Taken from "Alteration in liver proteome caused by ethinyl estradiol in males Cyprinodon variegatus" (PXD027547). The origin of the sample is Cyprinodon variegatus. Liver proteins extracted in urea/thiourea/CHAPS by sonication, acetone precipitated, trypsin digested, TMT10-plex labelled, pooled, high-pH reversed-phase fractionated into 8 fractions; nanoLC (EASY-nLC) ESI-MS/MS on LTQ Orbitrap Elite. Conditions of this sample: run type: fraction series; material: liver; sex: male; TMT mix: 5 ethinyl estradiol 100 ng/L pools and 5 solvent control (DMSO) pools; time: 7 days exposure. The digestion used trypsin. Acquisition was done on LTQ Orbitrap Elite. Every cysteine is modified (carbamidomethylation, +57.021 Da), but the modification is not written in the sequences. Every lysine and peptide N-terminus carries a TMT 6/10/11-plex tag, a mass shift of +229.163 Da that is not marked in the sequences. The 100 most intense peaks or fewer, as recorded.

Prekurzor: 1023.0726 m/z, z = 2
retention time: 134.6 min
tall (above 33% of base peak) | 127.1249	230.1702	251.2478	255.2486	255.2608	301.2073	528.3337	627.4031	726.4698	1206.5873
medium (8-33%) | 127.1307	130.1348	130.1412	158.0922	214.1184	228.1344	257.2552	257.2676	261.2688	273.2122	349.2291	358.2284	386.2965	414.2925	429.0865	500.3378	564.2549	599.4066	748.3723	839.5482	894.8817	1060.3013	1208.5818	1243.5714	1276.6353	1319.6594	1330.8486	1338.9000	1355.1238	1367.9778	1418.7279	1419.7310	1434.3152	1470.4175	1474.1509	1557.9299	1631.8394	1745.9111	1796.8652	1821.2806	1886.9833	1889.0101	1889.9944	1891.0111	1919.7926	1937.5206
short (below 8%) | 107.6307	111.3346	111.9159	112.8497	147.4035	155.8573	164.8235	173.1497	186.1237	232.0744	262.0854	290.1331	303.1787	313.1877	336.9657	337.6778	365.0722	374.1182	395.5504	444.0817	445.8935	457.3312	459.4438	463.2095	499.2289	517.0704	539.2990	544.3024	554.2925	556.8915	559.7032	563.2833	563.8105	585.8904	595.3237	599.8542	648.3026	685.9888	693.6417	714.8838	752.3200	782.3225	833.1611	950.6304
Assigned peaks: 127.1249 tag reporter, 127.1307 tag reporter, 130.1348 tag reporter, 130.1412 tag reporter, 158.0922 y1-NH3, 230.1702 whole tag, 273.2122 a1, 301.2073 b1, 303.1787 y3, 313.1877 int. NVV, 386.2965 a2, 414.2925 b2, 463.2095 y4, 500.3378 a3, 528.3337 b3, 564.2549 y5, 599.4066 a4, 627.4031 b4, 726.4698 b5, 748.3723 y7, 839.5482 b6, 1206.5873 y12, 1319.6594 y13, 1418.7279 y14, 1419.7310 y14 isotope, 1631.8394 y16
Leading candidate: ALNVVIGSNTVALTCAGR
Probability: 99%
Close rivals: none close
Calculated mass: 2044.1302 Da
Precursor mass error: +0.2 ppm
Matched intensity: 47%
Cleavages seen: 10 of 17
Taxon: Cyprinodon variegatus
Precursor neutral mass: 2044.131 Da